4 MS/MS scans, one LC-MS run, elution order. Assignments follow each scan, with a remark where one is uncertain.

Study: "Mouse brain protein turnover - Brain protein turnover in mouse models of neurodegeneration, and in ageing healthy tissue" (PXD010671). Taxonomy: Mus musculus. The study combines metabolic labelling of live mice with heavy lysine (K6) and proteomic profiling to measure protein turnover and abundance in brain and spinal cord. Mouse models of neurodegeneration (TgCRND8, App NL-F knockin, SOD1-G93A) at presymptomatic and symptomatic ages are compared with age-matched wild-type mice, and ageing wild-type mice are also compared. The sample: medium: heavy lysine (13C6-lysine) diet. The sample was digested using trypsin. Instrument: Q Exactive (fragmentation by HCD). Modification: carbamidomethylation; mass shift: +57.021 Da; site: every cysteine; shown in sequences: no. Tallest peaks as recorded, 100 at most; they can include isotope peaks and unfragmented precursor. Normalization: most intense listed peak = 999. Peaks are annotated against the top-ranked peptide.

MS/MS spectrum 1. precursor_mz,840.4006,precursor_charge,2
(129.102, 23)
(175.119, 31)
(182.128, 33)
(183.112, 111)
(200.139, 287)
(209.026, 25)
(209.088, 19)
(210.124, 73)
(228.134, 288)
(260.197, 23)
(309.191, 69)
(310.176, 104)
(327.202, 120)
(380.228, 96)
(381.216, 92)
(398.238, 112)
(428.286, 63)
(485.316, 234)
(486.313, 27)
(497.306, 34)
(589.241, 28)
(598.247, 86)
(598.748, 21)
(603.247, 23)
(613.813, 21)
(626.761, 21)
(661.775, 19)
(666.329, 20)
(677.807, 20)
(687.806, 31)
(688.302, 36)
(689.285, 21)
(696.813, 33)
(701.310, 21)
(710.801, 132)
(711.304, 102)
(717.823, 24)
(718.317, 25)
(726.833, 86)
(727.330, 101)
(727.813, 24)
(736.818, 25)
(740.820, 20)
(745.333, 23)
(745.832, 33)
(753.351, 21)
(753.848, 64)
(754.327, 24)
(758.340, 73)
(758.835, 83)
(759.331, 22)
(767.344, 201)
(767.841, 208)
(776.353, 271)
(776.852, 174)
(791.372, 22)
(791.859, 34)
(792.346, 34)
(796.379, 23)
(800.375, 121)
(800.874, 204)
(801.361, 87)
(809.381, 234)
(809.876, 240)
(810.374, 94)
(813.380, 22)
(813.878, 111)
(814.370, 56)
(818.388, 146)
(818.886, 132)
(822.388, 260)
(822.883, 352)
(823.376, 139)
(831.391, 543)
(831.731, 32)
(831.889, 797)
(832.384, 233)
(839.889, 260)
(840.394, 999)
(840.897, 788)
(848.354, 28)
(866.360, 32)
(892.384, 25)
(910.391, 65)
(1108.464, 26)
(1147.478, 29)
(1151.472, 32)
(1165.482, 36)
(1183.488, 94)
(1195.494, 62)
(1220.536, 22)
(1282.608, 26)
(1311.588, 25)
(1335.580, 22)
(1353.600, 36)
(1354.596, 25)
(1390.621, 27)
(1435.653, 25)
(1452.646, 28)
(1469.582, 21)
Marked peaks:
- 129.102: y1-H2O
- 200.139: a2
- 210.124: b2-H2O
- 228.134: b2
- 260.197: y2
- 309.191: b3-H2O
- 310.176: b3-NH3
- 327.202: b3
- 380.228: b4-H2O
- 381.216: b4-NH3
- 398.238: b4
- 428.286: y4
- 497.306: b5
- 717.823: y15-H2O++
- 718.317: y15-NH3++
- 726.833: y15++
- 727.330: y15++ iso1
- 831.391: prec-H2O++
- 831.889: prec-NH3++
- 832.384: prec-NH3++ iso1
- 840.394: prec++
- 840.897: prec++ iso1
- 892.384: y9-H2O
- 910.391: y9
- 1165.482: y12-H2O
- 1183.488: y12
- 1195.494: b12
- 1335.580: y14-H2O
- 1353.600: y14
- 1354.596: y14 iso1
- 1435.653: y15-NH3
- 1452.646: y15
First choice: QVVAVTGDGTNDGPALK + a calcium ion in place of two protons (+37.947 Da) (site open), 0.90
Neutral mass: 1678.787 Da

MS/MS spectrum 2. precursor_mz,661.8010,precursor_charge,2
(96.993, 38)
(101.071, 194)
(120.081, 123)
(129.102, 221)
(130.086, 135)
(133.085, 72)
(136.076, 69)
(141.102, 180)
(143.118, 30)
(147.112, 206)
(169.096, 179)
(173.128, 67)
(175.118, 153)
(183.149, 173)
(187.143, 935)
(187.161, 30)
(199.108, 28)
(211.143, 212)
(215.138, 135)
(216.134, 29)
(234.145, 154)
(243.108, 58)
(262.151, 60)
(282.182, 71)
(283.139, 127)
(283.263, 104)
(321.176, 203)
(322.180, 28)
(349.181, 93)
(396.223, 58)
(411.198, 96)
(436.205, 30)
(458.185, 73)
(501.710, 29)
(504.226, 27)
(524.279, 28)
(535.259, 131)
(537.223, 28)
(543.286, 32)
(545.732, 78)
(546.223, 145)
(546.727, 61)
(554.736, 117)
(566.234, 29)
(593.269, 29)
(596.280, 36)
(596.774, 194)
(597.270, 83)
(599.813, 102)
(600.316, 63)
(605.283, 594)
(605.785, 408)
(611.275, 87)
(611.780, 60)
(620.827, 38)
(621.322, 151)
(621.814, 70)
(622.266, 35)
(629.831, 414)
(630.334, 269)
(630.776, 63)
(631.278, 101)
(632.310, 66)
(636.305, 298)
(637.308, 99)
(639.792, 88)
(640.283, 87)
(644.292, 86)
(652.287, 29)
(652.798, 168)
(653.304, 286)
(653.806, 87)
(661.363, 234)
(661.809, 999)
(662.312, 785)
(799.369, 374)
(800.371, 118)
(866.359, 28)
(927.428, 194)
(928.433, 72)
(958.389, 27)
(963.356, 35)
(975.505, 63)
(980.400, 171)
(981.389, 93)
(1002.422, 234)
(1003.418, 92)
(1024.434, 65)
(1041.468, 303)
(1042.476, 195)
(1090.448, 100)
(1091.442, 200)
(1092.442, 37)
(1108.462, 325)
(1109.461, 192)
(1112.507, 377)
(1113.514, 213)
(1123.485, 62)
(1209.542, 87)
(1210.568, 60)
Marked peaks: nothing assigned
First choice: none found
Neutral mass: 1321.587 Da

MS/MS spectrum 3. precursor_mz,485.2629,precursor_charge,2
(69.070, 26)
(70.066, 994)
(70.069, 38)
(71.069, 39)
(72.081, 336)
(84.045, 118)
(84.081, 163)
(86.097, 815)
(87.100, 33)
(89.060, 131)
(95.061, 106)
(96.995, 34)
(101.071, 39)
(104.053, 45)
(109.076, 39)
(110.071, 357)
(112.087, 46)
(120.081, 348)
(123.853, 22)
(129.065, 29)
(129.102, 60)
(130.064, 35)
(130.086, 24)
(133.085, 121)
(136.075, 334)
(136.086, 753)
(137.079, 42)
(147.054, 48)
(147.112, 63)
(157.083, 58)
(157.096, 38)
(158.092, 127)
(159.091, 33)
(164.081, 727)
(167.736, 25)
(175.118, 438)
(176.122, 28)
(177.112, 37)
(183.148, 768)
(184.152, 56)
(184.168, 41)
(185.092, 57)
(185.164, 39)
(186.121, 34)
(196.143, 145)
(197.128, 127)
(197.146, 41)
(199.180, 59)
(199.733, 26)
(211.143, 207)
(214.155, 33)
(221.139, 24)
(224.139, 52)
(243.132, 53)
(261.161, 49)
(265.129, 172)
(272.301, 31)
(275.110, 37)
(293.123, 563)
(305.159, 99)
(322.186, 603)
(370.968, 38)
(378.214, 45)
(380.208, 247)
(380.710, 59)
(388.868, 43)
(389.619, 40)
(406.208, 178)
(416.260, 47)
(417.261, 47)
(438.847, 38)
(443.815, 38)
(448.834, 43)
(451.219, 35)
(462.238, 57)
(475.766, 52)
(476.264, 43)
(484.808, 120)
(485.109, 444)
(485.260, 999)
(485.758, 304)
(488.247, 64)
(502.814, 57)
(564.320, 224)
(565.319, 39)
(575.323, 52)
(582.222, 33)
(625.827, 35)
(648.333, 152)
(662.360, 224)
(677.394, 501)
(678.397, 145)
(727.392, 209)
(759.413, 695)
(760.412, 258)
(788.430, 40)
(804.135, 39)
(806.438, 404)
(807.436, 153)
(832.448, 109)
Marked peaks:
- 84.045: E-H2O immonium
- 86.097: L/I immonium
- 87.100: L/I immonium iso1
- 110.071: H immonium
- 112.087: R-NH3 immonium
- 120.081: F immonium
- 136.086: a1
- 158.092: y1-NH3
- 164.081: b1
- 175.118: y1
- 176.122: y1 iso1
- 243.132: internal EL
- 265.129: a2
- 275.110: b2-H2O
- 293.123: b2
- 305.159: y2-NH3
- 322.186: y2
- 378.214: a3
- 406.208: b3
- 485.260: prec++
- 485.758: prec++ iso1
- 648.333: b5
- 677.394: y5
- 678.397: y5 iso1
- 788.430: y6-H2O
- 806.438: y6
- 807.436: y6 iso1
First choice: [Delta:H(2)C(2)]-HELIEFR, 0.85
Mods: an acetaldehyde adduct on the N-terminus; Calculated monoisotopic mass: 968.5080 Da; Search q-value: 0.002; Neutral mass: 968.511 Da

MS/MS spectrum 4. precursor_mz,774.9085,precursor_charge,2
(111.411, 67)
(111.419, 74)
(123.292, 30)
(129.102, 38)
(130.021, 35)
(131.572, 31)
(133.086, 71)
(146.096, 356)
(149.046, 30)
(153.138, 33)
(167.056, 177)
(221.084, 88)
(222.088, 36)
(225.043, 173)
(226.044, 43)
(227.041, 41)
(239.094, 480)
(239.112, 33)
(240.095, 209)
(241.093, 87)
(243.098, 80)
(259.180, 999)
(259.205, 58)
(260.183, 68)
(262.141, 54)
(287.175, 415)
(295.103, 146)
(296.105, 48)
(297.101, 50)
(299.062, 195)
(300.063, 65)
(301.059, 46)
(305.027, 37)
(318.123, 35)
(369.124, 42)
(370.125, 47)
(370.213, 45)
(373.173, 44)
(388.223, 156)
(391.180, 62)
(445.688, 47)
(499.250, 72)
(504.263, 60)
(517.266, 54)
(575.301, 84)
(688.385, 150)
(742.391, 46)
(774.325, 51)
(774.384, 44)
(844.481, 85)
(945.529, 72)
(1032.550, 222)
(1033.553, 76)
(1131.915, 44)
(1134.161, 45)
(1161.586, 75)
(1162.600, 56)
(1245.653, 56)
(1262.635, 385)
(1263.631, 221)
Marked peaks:
- 129.102: y1-H2O
- 259.180: a2
- 260.183: a2 iso1
- 262.141: y2
- 287.175: b2
- 370.213: b3-H2O
- 373.173: y3-H2O
- 388.223: b3
- 391.180: y3
- 499.250: b4-H2O
- 504.263: y4
- 517.266: b4
- 575.301: y5
- 688.385: y6
- 844.481: y8
- 945.529: y9
- 1032.550: y10
- 1033.553: y10 iso1
- 1161.586: y11
- 1162.600: y11 iso1
- 1262.635: y12
- 1263.631: y12 iso1
First choice: [Delta:H(2)C(2)]-LFTESTGVLALEDK, 0.80
Neutral mass: 1547.802 Da